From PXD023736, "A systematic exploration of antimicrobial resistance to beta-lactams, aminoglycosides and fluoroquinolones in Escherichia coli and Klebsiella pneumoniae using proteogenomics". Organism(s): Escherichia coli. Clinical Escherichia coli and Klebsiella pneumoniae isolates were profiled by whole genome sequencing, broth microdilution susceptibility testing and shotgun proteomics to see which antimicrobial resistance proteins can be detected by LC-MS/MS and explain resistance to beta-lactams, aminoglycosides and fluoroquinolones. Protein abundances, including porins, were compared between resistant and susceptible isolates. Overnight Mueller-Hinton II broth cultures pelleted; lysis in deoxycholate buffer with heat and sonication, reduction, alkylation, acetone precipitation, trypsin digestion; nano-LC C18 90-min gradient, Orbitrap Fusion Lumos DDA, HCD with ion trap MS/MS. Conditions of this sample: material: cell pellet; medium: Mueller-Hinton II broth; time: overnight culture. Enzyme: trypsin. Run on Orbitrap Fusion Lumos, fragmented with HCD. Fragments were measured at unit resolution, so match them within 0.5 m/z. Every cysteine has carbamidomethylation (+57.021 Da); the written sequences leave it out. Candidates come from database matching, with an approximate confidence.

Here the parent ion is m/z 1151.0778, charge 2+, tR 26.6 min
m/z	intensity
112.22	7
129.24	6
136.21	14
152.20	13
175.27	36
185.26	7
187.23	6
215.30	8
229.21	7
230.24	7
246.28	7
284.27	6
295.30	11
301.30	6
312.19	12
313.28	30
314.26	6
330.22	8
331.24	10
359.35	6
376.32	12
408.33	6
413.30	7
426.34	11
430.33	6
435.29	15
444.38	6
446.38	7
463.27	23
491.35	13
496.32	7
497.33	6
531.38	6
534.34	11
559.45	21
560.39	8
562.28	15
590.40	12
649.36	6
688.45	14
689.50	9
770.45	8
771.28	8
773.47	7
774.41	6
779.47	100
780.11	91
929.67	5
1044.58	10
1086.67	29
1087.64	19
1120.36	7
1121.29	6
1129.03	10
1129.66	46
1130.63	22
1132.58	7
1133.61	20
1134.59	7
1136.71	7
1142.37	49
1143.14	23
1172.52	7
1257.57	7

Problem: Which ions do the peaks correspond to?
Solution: {"175.27": "y1 +R", "246.28": "y2 +A", "359.35": "y3 +I", "446.38": "y4 +S", "559.45": "y5 +L", "688.45": "y6 +E", "1129.66": "y10", "1257.57": "y11 +Q", "779.47": "y14 2+ +GSR", "929.67": "y18 2+", "129.24": "b2 +GA", "331.24": "b4 +TT", "444.38": "b5 +I", "1044.58": "b12", "1172.52": "b13 +Q", "229.21": "y2-NH3", "313.28": "b4-H2O", "426.34": "b5-H2O", "773.47": "a10", "1142.37": "parent-H2O 2+", "560.39": "y5 isotope", "1130.63": "y10 isotope"}

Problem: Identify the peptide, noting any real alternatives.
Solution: GATTIAGGDGSRQPSQEELSIAR [almost certain, 99%]